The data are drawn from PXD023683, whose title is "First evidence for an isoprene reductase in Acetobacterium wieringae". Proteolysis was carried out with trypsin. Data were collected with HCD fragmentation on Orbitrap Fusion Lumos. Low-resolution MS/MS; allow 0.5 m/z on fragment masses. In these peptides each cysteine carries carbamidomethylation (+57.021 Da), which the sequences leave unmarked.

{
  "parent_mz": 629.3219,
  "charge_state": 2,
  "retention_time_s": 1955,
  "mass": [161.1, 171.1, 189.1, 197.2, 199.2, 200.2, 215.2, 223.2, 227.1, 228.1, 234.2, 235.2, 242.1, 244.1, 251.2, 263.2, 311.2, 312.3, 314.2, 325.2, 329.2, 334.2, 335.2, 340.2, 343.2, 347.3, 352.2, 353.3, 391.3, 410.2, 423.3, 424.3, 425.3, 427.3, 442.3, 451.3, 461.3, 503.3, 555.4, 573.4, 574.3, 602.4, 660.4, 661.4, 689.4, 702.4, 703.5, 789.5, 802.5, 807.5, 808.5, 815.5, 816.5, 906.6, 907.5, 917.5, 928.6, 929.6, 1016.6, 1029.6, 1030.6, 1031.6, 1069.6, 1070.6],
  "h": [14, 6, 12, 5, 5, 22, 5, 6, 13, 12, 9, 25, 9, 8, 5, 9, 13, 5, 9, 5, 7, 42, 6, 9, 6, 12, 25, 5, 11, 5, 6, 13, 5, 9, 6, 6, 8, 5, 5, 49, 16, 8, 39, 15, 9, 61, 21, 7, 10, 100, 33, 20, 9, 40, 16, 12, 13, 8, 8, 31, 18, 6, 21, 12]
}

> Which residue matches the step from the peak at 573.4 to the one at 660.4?
Delta = 87.0; match: serine (S) (residue mass 87.0).

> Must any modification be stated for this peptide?
No modification to report.

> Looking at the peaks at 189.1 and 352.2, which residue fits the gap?
Observed 163.1, residue mass 163.1, matched to tyrosine (Y).

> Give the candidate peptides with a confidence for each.
TSYVFSPEISK [0.99]

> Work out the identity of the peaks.
y7 807.5; y5 573.4; b3-H2O 334.2; y8 906.6; y6 660.4; y7 M+1 808.5; b3 352.2; y9 1069.6; y5 M+1 574.3; y8 M+1 907.5; y6 M+1 661.4; a2 161.1; y9 M+1 1070.6; y3 347.3; b2 189.1; y2 234.2; y7-H2O 789.5; y3-H2O 329.2; b2-H2O 171.1; b4 451.3; a4 423.3; y5-H2O 555.4; b3 M+1 353.3

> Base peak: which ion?
mz=807.5; ion=y7; description=the last 7 residues (FSPEISK), charge 1+

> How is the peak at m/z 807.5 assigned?
That peak, m/z 807.5, is y7: the last 7 residues (FSPEISK), charge 1+.

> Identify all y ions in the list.
y2, y3, y5, y6, y7, y8 and y9.

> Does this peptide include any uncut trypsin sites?
The peptide contains none.